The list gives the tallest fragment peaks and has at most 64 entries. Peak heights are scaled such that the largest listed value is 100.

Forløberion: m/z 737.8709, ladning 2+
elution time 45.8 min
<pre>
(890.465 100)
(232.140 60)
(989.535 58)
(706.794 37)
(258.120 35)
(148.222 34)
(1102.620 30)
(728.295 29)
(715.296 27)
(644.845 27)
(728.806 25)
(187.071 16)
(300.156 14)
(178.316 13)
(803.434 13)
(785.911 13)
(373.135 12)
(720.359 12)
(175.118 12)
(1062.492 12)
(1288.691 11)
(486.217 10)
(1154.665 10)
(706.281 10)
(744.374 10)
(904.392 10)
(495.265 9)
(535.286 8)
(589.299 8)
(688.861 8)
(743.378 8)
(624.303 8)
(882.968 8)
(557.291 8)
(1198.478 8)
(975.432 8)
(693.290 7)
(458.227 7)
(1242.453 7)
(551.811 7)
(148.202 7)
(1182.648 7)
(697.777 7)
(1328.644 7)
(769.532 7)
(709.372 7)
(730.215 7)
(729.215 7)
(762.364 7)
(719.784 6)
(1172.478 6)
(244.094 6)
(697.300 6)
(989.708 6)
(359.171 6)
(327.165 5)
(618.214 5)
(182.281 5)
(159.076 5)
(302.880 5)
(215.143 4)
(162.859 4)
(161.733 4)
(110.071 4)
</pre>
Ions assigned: 890.465 [y7], 989.535 [y8], 1102.620 [y9], 644.845 [y11^2+], 187.071 [b2], 300.156 [GEL internal], 803.434 [y6], 373.135 [b4], 1288.691 [y11], 486.217 [b5], 495.265 [y8^2+], 458.227 [a5], 551.811 [y9^2+], 1328.644 [b12], 709.372 [y12^2+], 244.094 [b3], 159.076 [a2]
Interpretation: GEGELVSEEELRK (0.99)
PTMs: none
Elemental formula: C61H103N17O25
Theoretical neutral mass: 1473.7311 Da
Precursor error: -2.6 ppm
Matched intensity: 38%
Neutral mass: 1473.727 Da
Cleavage: one end was not made by the enzyme

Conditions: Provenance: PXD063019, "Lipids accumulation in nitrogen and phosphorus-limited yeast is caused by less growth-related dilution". Organisms in this study: Yarrowia lipolytica and Rhodotorula toruloides. Sample details: strain: IFO0880; material: cells; method: label-free data-dependent acquisition, Orbitrap Fusion Lumos. enzyme=trypsin. Fragmentation | HCD.